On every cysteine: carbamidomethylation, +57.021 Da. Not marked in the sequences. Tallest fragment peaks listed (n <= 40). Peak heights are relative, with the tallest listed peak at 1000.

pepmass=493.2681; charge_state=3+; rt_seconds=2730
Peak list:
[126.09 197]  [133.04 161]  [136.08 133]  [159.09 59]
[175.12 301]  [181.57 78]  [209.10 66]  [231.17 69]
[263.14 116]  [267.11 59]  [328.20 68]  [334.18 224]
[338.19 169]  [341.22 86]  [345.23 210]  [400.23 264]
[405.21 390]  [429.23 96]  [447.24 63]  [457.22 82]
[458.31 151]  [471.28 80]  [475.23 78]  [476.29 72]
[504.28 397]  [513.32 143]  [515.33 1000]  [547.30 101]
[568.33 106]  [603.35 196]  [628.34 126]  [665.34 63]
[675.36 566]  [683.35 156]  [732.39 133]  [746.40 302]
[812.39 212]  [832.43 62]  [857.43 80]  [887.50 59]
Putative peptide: YK(+42.01)AVVEACGLK(+42.01)R (favoured, 80%) or (+42.01)-YKAVVEACGLK(+42.01)R (outside chance, 5%)
Species: Saccharomyces cerevisiae
Precursor neutral mass: 1476.782 Da
Fragment matches (first sequence): 175.12 is y1, 345.23 is y2, 458.31 is y3, 515.33 is y4, 675.36 is y5, 338.19 is y5(2+), 746.40 is y6, 334.18 is b2, 405.21 is b3, 504.28 is b4, 603.35 is b5, 732.39 is b6, 328.20 is y2-NH3, 857.43 is y7-H2O, 476.29 is a4, 341.22 is K(+42.01)AV internal, 126.09 is Imm-K(ac)-NH3, 133.04 is Imm-C(cam), 136.08 is Imm-Y

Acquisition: The sample is from Saccharomyces cerevisiae. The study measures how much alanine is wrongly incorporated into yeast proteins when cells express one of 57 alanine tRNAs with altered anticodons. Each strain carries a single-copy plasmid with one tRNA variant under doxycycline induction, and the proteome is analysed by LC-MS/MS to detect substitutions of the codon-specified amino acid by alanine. Digestion: trypsin. MS instrument: Orbitrap Eclipse | fragmentation: HCD.